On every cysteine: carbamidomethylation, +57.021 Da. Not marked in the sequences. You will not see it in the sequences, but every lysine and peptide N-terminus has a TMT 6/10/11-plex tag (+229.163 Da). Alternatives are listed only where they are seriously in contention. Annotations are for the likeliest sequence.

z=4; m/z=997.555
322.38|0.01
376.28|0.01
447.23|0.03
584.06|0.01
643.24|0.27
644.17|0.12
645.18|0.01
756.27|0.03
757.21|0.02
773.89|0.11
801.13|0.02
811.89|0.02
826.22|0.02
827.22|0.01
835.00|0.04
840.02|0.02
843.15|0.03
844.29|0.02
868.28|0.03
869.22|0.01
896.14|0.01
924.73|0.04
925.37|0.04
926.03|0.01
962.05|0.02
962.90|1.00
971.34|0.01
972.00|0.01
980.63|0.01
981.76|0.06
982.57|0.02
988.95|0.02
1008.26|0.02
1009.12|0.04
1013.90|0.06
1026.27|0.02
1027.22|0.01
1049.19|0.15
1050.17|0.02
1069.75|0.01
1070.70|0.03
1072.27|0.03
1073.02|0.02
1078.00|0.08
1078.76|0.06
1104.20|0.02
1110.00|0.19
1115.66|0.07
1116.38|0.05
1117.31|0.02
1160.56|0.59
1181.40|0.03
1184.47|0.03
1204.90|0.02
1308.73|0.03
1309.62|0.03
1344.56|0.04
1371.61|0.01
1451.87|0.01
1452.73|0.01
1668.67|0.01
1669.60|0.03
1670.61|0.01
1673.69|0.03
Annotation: 447.23 (y2 +AK), 643.24 (y4 +PV), 835.00 (y14++), 1013.90 (y15++ +K), 868.28 (b16++), 981.76 (b18++ +LL), 1160.56 (b19++ +K), 1308.73 (b22++ +PTV), 1344.56 (b23++ +A), 644.17 (y4 isotope)
Peptide call: STNVAVDSGGFDELGGLLKPTVASQNQSLPVAK
Confidence: probable
Close rivals: nothing close
Calculated monoisotopic mass: 3986.1933 Da
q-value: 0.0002
Protein match: Phosphatidylinositol-binding clathrin assembly protein (Picalm, Q7M6Y3)
Residues: 497-529
Species: Mus musculus
Precursor neutral mass: 3986.191 Da
Residues the ladder does not order: S1-G16, P20-V22, S24-L29, P30-V31, A32-K33

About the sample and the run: Sample organism: Mus musculus. Peptides were produced with trypsin as the protease. The peptide ions were fragmented by CID. Fragment m/z values are accurate only to about 0.5.